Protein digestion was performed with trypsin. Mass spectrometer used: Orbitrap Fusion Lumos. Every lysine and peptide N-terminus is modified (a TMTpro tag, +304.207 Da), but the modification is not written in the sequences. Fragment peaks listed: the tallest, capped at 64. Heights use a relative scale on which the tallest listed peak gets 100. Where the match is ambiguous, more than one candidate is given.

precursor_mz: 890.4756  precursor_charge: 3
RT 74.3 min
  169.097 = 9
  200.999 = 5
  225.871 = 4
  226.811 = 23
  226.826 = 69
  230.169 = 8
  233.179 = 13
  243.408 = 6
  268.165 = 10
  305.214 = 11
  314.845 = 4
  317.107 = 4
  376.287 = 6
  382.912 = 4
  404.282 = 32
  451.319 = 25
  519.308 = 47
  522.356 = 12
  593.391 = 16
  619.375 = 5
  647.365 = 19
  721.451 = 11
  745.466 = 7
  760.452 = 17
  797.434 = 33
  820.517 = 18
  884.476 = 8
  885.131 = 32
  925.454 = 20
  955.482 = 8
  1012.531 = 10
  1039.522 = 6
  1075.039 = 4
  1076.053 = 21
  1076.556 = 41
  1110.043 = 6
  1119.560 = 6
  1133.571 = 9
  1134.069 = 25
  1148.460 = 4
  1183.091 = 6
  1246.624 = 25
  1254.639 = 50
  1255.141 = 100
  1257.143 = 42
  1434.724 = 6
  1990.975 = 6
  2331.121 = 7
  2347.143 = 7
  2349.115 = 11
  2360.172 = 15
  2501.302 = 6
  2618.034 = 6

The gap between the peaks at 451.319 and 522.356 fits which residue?
Measured gap 71.037 versus residue mass 71.037: a match to alanine (A).

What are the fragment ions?
305.21	intact tag
317.11	int. SND
376.29	a1
404.28	b1
451.32	y1
519.31	b2
522.36	y2
593.39	y3
619.38	a3
647.37	b3
721.45	y4
760.45	b4
797.43	y12++
820.52	y5
884.48	prec-H2O+++
925.45	b14++
955.48	y15++
1076.05	y17++
1076.56	b7
1110.04	b18++
1133.57	y18++

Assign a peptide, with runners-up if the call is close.
VDQLSNDVNAMRSDVQAAK
P(correct): 0.99

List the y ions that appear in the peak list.
y1, y2, y3, y4, y5, y12, y15, y17 and y18.